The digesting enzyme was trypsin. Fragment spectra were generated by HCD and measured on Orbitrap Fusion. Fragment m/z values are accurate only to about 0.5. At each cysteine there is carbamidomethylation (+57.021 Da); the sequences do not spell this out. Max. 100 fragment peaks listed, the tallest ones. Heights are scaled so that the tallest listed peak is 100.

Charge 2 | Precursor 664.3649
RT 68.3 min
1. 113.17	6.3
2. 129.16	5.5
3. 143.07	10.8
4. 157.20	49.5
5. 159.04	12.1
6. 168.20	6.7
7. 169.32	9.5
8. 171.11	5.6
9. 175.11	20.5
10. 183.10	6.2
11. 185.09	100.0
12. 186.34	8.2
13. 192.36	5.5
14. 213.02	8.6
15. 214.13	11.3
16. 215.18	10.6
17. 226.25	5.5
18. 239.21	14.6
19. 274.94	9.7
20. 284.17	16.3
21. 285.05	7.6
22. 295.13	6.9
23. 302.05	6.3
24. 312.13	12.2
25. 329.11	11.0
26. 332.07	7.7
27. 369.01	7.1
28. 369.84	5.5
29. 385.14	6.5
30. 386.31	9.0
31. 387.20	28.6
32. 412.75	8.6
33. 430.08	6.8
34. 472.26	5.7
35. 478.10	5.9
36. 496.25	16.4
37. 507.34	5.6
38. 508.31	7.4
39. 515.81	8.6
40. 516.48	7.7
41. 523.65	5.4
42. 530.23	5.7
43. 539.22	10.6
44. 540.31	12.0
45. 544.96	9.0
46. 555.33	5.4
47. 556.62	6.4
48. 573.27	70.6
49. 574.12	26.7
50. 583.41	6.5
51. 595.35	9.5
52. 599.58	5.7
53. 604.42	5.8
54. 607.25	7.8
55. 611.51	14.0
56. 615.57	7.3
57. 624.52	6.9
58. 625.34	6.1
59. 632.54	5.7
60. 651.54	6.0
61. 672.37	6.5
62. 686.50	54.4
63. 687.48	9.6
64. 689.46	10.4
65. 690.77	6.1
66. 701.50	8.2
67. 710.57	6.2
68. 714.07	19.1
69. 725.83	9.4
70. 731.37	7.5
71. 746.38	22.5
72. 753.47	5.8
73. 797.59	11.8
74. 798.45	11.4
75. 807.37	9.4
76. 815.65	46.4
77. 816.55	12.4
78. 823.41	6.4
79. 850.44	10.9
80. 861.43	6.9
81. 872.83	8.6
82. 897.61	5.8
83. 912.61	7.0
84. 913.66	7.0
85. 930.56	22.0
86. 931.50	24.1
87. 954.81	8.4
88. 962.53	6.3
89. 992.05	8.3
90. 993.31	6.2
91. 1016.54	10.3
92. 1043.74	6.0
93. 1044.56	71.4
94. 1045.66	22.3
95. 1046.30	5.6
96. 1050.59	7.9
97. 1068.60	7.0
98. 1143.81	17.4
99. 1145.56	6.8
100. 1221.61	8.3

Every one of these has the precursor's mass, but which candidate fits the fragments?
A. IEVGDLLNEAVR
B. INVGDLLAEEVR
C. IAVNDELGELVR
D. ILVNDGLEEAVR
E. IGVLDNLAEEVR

Choose C, IAVNDELGELVR. Matched b and y ions per candidate: 2 for A, 3 for B, 11 for C, 4 for D and 4 for E.

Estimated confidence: 0.99
Annotation: 175.11 (y1) | 387.20 (y3) | 516.48 (y4) | 573.27 (y5) | 686.50 (y6) | 815.65 (y7) | 930.56 (y8) | 1044.56 (y9) | 1143.81 (y10) | 185.09 (b2) | 284.17 (b3) | 555.33 (y5-H2O) | 912.61 (y8-H2O) | 496.25 (b5-NH3) | 157.20 (a2) | 574.12 (y5 isotope) | 687.48 (y6 isotope) | 816.55 (y7 isotope) | 1045.66 (y9 isotope)